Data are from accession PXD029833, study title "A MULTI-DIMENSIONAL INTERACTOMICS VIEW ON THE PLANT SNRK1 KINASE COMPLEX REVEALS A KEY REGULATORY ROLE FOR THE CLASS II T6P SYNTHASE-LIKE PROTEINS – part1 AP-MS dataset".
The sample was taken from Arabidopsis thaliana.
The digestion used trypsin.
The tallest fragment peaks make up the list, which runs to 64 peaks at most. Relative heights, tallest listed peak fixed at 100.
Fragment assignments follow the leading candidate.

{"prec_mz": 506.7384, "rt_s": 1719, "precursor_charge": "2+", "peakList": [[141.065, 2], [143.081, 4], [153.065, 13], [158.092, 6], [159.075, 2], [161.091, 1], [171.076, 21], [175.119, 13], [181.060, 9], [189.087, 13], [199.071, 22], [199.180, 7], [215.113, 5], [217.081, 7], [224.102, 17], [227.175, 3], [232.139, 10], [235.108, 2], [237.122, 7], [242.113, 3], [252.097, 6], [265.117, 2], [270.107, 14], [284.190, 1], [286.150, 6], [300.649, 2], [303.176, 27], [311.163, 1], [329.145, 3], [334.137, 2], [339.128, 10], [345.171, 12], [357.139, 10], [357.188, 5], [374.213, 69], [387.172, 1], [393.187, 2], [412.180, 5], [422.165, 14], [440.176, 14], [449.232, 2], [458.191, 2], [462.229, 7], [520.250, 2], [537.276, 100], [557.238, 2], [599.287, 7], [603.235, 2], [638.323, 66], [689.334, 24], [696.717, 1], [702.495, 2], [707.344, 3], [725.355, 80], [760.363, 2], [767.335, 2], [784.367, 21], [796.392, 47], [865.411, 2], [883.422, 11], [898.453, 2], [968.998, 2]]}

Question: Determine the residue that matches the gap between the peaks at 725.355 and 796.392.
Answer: The spacing comes out at 71.037. That corresponds to alanine (A), residue mass 71.037.

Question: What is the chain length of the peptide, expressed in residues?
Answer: Number of residues: 10.

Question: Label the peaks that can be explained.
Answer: 175.119 -> y1 +R, 232.139 -> y2 +G, 303.176 -> y3 +A, 374.213 -> y4 +A, 537.276 -> y5 +Y, 638.323 -> y6 +T, 725.355 -> y7 +S, 796.392 -> y8 +A, 883.422 -> y9 +S, 217.081 -> b2 +ES, 158.092 -> y1-NH3, 215.113 -> y2-NH3, 286.150 -> y3-NH3, 357.188 -> y4-NH3, 520.250 -> y5-NH3, 707.344 -> y7-H2O, 865.411 -> y9-H2O, 199.071 -> b2-H2O, 270.107 -> b3-H2O, 357.139 -> b4-H2O, 458.191 -> b5-H2O, 189.087 -> a2, 141.065 -> internal SA-H2O, 143.081 -> internal AA, 159.075 -> internal SA, 235.108 -> internal YA, 237.122 -> internal TY-CO, 265.117 -> internal TY

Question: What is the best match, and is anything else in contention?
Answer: ESASTYAAGR - 99%

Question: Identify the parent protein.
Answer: Protein RRC1 (RRC1, Q9C5J3), residues 418 to 427; it is shared, with other genes numbering 1.

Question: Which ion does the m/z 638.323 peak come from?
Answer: The peak at m/z 638.323 belongs to y6, i.e. the last 6 residues (TYAAGR), charge 1+.

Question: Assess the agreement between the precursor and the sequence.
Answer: Theory gives m/z 506.7383; the error is then +0.1 ppm.

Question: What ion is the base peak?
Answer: The peak at m/z 537.276 is the ion y5, which here means the last 5 residues (YAAGR), charge 1+.